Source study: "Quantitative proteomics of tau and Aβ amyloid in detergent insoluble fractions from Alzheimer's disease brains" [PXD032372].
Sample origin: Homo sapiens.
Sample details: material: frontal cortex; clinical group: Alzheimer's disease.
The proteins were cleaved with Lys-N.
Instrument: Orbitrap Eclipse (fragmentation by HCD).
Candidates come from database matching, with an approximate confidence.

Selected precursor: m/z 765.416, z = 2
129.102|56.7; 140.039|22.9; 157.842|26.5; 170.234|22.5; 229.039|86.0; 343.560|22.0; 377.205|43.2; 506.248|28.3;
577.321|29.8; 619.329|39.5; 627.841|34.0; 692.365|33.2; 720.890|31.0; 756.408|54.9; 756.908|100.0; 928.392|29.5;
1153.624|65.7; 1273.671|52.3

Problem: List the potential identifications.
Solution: KQLERQQLETEK (99%)

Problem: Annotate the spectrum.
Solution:
y1-H2O: 129.102
y3: 377.205
y4: 506.248
b9(2+): 577.321
y5: 619.329
b10(2+): 627.841
b11(2+): 692.365
precursor-H2O(2+): 756.408
precursor-NH3(2+): 756.908
b9: 1153.624
y10: 1273.671

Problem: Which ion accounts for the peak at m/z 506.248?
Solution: The peak at m/z 506.248 is assigned to y4, which represents the last 4 residues (ETEK), charge 1+.

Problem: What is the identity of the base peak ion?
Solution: What appears at m/z 756.908 is precursor-NH3(2+), namely the whole peptide after loss of ammonia.

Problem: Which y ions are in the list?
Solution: y3, y4, y5 and y10.

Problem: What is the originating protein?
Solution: Ezrin (EZR, P15311), residues 316 to 327.